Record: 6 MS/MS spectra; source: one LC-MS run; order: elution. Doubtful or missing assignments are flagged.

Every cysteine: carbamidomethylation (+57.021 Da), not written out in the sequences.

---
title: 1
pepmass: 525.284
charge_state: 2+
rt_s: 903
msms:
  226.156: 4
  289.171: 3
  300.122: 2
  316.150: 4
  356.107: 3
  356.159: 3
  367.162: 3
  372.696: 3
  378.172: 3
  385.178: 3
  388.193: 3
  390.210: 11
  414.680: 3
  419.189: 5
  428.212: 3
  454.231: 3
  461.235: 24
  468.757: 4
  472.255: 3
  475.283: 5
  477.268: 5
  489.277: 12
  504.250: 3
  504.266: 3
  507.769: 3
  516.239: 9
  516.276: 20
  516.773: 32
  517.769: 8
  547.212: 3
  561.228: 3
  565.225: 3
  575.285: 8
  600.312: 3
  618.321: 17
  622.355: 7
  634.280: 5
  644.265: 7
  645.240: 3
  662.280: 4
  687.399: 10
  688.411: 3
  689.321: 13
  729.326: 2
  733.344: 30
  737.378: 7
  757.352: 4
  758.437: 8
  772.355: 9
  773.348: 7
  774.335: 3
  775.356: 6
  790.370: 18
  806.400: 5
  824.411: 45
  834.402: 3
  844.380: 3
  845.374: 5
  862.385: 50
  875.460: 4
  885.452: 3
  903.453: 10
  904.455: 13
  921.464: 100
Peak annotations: 921.464 y8; 824.411 y7; 516.773 precursor-NH3(2+); 461.235 y8(2+); 516.276 precursor-H2O(2+); 790.370 b7; 689.321 b6; 903.453 b8; 772.355 b7-H2O; 575.285 b5; 737.378 y6; 773.348 b7-NH3; 622.355 y5; 806.400 y7-H2O; 475.283 y4; 226.156 b2; 875.460 a8; 561.228 PSDFN internal; 428.212 b4
Match: KPSDFNTLK, probability 99%
Molecular formula: C47H76N12O15
Apparently also in the isolation window: SVEDEVTNR [z=2] - 316.150 b3; 390.210 y3; 489.277 y4; 618.321 y5; 733.344 y6; 862.385 y7

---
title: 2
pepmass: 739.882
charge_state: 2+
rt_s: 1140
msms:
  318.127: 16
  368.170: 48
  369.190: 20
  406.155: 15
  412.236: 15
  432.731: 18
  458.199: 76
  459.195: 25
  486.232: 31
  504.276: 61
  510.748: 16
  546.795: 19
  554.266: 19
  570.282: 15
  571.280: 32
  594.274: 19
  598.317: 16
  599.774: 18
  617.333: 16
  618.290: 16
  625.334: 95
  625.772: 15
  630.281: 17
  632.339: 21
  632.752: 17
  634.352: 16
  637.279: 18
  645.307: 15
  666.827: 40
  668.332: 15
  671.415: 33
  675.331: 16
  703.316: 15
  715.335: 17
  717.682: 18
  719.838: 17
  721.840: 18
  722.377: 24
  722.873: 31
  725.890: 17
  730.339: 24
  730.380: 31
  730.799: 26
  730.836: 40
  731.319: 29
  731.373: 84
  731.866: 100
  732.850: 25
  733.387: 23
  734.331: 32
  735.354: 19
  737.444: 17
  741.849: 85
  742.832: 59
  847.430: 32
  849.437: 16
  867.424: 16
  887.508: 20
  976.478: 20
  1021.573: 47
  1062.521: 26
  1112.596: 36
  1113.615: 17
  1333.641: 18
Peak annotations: 731.373 precursor-NH3(2+); 458.199 b4; 504.276 y5; 1021.573 y9; 666.827 b12(2+); 847.430 b7; 571.280 b5; 1062.521 b9; 632.339 y6; 554.266 b5-NH3
Match: RDADIYIQSGNVK, probability 50%; or RDADLYIQSGNVK, probability 50%

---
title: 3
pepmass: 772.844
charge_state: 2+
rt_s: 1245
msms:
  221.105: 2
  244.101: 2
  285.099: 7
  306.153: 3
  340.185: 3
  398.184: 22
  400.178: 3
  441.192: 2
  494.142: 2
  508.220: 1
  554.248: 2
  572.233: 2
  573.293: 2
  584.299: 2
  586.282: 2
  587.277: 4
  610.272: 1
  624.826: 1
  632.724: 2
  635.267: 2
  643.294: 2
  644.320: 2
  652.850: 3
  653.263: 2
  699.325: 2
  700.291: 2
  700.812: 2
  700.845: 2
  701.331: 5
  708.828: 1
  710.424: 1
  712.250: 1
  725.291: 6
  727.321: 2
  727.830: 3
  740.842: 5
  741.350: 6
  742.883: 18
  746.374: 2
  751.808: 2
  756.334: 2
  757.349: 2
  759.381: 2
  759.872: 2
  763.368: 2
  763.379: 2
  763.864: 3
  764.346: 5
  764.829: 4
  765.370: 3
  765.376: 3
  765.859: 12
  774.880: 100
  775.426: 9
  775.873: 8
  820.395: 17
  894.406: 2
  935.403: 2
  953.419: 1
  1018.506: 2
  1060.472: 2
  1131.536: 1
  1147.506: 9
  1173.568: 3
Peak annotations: 398.184 b3; 820.395 y6; 1147.506 y9; 285.099 b2; 741.350 precursor-CH4SO(2+) M+1; 725.291 b6; 740.842 precursor-CH4SO(2+); 586.282 y4; 699.325 y11(2+); 635.267 b10(2+); 221.105 b2-CH4SO; 610.272 b5
Match: M(+15.99)HIPDDPHFYEK, probability 99%
Molecular formula: C70H97N17O21S

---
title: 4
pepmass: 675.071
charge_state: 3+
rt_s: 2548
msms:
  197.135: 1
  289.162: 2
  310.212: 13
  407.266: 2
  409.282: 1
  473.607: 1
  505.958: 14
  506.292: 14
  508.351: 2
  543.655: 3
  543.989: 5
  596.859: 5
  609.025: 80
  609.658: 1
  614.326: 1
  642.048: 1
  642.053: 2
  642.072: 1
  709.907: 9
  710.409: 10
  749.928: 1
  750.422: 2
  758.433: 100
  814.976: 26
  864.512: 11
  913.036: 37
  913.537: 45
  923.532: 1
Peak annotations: 758.433 y14(2+); 609.025 y17(3+); 913.537 y17(2+) M+1; 913.036 y17(2+); 814.976 y15(2+); 310.212 PVI internal; 864.512 y16(2+); 710.409 y13(2+) M+1; 709.907 y13(2+); 596.859 y11(2+); 289.162 y3; 407.266 PVIP internal; 508.351 b5; 749.928 y14-NH3(2+); 642.048 y18(3+); 923.532 y9; 614.326 y6; 409.282 VPVI internal
Match: VVPVIPPELRPLVPLDGGR, probability 99%
Molecular formula: C94H159N25O24

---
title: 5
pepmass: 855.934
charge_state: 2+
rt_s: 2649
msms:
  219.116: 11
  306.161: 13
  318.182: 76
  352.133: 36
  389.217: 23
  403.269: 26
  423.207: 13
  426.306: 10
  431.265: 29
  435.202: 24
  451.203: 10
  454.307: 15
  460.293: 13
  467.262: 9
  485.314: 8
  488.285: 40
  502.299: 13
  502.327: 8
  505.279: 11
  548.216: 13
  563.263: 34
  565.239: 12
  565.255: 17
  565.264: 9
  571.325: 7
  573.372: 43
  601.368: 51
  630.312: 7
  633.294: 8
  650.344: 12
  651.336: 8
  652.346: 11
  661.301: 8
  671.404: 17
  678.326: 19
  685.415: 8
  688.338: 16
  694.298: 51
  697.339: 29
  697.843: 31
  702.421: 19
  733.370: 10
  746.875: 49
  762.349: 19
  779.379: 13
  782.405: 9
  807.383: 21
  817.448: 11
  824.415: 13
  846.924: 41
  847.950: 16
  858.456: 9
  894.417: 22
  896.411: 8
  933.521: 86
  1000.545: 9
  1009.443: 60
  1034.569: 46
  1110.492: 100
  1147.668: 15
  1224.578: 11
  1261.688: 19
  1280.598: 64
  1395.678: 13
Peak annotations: 1110.492 y9; 318.182 b3; 1280.598 y11; 1009.443 y8; 601.368 b6; 694.298 y5; 746.875 y13(2+); 573.372 a6; 846.924 precursor-H2O(2+); 488.285 b5; 563.263 y4; 697.843 y12(2+) M+1; 431.265 b4; 697.339 y12(2+); 403.269 a4; 435.202 y3; 894.417 y7; 807.383 y6; 702.421 b7; 688.338 y12-H2O(2+); 460.293 a5; 306.161 y2; 817.448 b8; 219.116 b2; 782.405 y14(2+)
Match: FAVLGLTDSLMQEMR, probability 99%
Molecular formula: C74H123N19O23S2

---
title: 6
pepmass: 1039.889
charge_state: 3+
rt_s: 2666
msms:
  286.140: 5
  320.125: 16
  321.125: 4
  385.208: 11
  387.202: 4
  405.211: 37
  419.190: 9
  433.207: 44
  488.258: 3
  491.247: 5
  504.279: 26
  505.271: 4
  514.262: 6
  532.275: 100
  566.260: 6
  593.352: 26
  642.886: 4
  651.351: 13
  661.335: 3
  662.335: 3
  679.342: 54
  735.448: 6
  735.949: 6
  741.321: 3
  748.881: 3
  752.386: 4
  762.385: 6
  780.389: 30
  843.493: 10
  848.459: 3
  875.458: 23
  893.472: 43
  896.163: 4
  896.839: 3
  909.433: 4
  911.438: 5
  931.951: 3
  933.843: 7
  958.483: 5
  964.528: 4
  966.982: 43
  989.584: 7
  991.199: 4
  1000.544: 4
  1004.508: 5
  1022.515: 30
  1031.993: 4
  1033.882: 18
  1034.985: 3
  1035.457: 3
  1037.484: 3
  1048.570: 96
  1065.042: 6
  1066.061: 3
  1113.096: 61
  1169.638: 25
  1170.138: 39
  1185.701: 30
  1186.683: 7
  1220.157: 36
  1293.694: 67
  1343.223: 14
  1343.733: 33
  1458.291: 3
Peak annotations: 532.275 b5; 1048.570 y20(2+); 1293.694 y24(2+); 1113.096 y21(2+); 679.342 b6; 433.207 b4; 966.982 b18(2+); 893.472 b8; 1170.138 y22(2+) M+1; 405.211 a4; 1220.157 y23(2+); 1343.733 y25(2+) M+1; 1022.515 b9; 780.389 b7; 1185.701 y11; 504.279 a5; 593.352 y11(2+); 1169.638 y22(2+); 875.458 b8-H2O; 1033.882 precursor-H2O(3+); 320.125 b3; 1343.223 y25(2+); 651.351 a6; 385.208 GDIV internal; 989.584 y9; 514.262 b5-H2O; 1065.042 b20(2+); 735.448 y14(2+); 735.949 y14(2+) M+1; 762.385 b7-H2O; 1004.508 b9-H2O; 286.140 GDI internal; 491.247 FTIE internal; 964.528 y18(2+); 642.886 y12(2+); 661.335 b6-H2O
Match: FGDIVFTIEPADEVDGKVPVGLQFINAVK, probability 90%
Molecular formula: C145H225N33O43

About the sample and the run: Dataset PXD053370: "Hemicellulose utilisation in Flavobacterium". In terms of species, the sample is from Flavobacterium sp. F52. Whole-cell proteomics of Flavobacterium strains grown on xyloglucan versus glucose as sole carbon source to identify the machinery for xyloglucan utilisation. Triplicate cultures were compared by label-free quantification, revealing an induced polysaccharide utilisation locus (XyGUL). Recorded for this sample: material: whole cells; medium: minimal A medium with glucose. Protease used: trypsin. For these measurements the instrument was Orbitrap Fusion.